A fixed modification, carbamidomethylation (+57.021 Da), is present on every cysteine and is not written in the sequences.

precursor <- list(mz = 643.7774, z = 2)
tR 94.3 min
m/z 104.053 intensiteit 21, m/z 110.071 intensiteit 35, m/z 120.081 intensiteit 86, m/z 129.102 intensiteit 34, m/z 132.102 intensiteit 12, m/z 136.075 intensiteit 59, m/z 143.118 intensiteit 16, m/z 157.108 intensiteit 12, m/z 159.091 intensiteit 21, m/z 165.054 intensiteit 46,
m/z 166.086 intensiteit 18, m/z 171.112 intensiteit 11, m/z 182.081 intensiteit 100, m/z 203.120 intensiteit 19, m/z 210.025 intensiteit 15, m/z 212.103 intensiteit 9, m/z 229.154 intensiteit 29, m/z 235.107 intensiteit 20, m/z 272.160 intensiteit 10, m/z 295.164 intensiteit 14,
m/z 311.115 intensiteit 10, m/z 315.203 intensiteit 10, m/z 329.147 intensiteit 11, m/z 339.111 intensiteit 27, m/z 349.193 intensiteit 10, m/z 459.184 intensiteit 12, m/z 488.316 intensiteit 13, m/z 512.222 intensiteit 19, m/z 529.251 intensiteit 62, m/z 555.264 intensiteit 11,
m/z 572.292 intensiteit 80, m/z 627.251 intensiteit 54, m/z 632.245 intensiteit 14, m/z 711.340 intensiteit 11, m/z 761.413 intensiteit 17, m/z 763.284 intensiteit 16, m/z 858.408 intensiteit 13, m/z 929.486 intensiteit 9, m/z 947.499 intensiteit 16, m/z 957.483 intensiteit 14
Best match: WADCVMATGLY
Reliability: 90%
Modified residues: only the fixed ones; Formula: C57H83N13O17S2; Error: -5.3 ppm; Intensity explained: 25%; Bonds covered: 4 of 10; Protein's organism: Homo sapiens; Observed mass: 1285.540 Da; Residues whose order the peaks leave open: W1-V5, A7-G9
Peak assignments:
m/z 104.053 intensiteit 21 <immonium M>, m/z 110.071 intensiteit 35 <?>, m/z 120.081 intensiteit 86 <?>, m/z 129.102 intensiteit 34 <?>, m/z 132.102 intensiteit 12 <?>, m/z 136.075 intensiteit 59 <immonium Y>, m/z 143.118 intensiteit 16 <?>, m/z 157.108 intensiteit 12 <?>, m/z 159.091 intensiteit 21 <immonium W>, m/z 165.054 intensiteit 46 <?>,
m/z 166.086 intensiteit 18 <?>, m/z 171.112 intensiteit 11 <?>, m/z 182.081 intensiteit 100 <y1>, m/z 203.120 intensiteit 19 <?>, m/z 210.025 intensiteit 15 <?>, m/z 212.103 intensiteit 9 <?>, m/z 229.154 intensiteit 29 <?>, m/z 235.107 intensiteit 20 <?>, m/z 272.160 intensiteit 10 <int(TGL)>, m/z 295.164 intensiteit 14 <y2>,
m/z 311.115 intensiteit 10 <?>, m/z 315.203 intensiteit 10 <?>, m/z 329.147 intensiteit 11 <?>, m/z 339.111 intensiteit 27 <?>, m/z 349.193 intensiteit 10 <?>, m/z 459.184 intensiteit 12 <?>, m/z 488.316 intensiteit 13 <?>, m/z 512.222 intensiteit 19 <?>, m/z 529.251 intensiteit 62 <?>, m/z 555.264 intensiteit 11 <?>,
m/z 572.292 intensiteit 80 <?>, m/z 627.251 intensiteit 54 <?>, m/z 632.245 intensiteit 14 <b5>, m/z 711.340 intensiteit 11 <?>, m/z 761.413 intensiteit 17 <?>, m/z 763.284 intensiteit 16 <b6>, m/z 858.408 intensiteit 13 <?>, m/z 929.486 intensiteit 9 <?>, m/z 947.499 intensiteit 16 <?>, m/z 957.483 intensiteit 14 <?>

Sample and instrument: Sample origin: Homo sapiens. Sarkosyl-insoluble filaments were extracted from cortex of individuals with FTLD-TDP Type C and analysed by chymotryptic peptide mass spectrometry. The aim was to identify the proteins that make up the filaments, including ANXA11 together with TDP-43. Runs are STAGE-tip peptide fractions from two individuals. The sample: material: prefrontal cortex, sarkosyl-insoluble filament extract; clinical group: FTLD-TDP type C; extract: sarkosyl-insoluble, chymotrypsin digest; fraction: 1. Peptides were generated by digestion with chymotrypsin. Fragmentation: HCD; instrument: Q Exactive Plus.